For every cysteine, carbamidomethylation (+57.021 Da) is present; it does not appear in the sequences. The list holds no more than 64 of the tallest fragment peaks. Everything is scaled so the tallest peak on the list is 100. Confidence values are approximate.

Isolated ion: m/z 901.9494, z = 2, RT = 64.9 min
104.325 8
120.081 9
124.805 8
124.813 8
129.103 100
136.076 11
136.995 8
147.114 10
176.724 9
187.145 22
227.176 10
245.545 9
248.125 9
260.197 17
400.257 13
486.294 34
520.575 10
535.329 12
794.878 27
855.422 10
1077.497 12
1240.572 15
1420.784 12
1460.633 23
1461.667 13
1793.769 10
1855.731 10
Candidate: TLKGYYETMETPELK
Confidence: very high
Lower-ranked matches: n/a
Modified residues: none | Formula: C81H127N17O27S | Precursor mass error: +1.9 ppm | Share of listed intensity explained: 67% | Backbone bonds with an ion: 9 of 14 | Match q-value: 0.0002 | Precursor neutral mass: 1801.884 Da
Fragment ions:
- 129.103: y1-H2O
- 486.294: y4
- 794.878: y13 2+
- 1460.633: y12
- 187.145: a2
- 260.197: y2
- 1240.572: y10
- 400.257: b4
- 1077.497: y9
- 136.076: Y immonium
- 855.422: b7
- 147.114: y1

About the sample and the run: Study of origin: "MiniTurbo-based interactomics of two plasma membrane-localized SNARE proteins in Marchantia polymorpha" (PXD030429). The sample derives from Marchantia polymorpha. The study sets up miniTurbo-based proximity biotin labelling in the liverwort Marchantia polymorpha, using the plasma membrane SNARE proteins MpSYP12A and MpSYP13B as baits. Streptavidin pulldowns are compared with a Myc co-immunoprecipitation approach to identify candidate interactors of each SNARE. The proteins had been digested by trypsin. The instrument in this experiment was Q Exactive; ions were fragmented by HCD.